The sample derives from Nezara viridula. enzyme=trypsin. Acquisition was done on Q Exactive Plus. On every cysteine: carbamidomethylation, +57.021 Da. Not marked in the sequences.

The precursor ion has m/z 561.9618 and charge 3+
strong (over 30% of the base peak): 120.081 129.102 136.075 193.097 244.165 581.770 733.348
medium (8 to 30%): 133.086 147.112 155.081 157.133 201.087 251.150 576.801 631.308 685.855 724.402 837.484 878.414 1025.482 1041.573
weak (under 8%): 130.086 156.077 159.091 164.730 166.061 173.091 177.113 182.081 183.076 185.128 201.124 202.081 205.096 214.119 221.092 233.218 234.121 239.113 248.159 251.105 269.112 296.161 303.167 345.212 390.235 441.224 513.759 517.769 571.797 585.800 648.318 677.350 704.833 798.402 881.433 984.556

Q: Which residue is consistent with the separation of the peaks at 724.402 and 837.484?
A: The spacing of 113.082 matches leucine or isoleucine (L/I), whose residue mass is 113.084.

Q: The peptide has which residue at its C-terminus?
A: Lysine, i.e. K.

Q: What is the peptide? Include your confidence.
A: EALSNQGFIEIHTPK - 0.99

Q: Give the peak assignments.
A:
imm(F) 120.081
y_1-H2O 129.102
y_1-NH3 130.086
y_1 147.112
a_2 173.091
b_2-H2O 183.076
b_2 201.087
y_2 244.165
b_3-H2O 296.161
y_3 345.212
y_10-NH3++ 576.801
y_12-NH3++ 677.350
y_12++ 685.855
y_6 724.402
y_7 837.484
y_8 984.556
y_9 1041.573
Probably co-isolated: GYGFVHFETEEAATK/3 at m/z 562.60, with b_2 221.092, y_2 248.159, y_4 390.235, y_6 648.318, y_8 878.414, y_9 1025.482